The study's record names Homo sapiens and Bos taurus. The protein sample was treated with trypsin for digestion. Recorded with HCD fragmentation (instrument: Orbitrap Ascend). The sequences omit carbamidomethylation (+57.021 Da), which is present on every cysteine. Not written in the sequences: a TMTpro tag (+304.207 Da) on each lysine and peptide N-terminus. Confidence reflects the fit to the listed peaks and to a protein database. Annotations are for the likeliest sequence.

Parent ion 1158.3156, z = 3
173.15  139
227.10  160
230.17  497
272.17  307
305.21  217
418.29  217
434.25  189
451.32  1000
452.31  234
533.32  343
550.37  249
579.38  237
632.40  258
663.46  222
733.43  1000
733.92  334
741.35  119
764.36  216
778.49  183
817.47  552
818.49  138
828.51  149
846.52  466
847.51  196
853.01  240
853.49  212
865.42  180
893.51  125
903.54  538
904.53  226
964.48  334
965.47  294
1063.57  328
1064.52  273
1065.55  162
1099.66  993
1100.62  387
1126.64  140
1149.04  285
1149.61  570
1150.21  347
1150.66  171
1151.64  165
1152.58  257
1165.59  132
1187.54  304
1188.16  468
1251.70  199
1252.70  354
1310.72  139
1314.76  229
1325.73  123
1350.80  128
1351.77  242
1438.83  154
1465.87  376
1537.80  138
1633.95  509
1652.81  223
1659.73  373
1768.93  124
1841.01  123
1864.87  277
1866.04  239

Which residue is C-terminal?
Lysine, written K.

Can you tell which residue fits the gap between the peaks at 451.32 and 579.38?
The distance between the peaks is 128.06, which fits the residue mass of glutamine (Q), 128.06.

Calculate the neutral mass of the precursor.
First m/z − 1.00728, then × 3: 3471.925 Da.

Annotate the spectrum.
y(1) +K = 451.32, y(2) +Q = 579.38, y(7) = 1465.87, y(9) +PA = 1633.95, y(9)²⁺ = 817.47, b(1) +L = 418.29, b(2) +D = 533.32, b(3) +V = 632.40, b(4) +T = 733.43, b(5) +L = 846.52, b(6) +G = 903.54, b(8) +PV = 1099.66, b(10) +PE = 1325.73, b(11) +I = 1438.83, b(15) = 1768.93, y(6)-H2O = 1350.80, y(6)-NH3 = 1351.77, b(5)-H2O = 828.51, internal-PE = 227.10, tag ion = 305.21

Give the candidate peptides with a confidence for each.
LDVTLGPVPEIGGSEAPAPQNKDQK, probability 0.99
Probably co-isolated: ENSETVVTGSLDDLVK [z=2] - y(3) = 663.46, y(4) = 778.49, b(6) = 964.48, y(8) = 1150.66, y(9) = 1251.70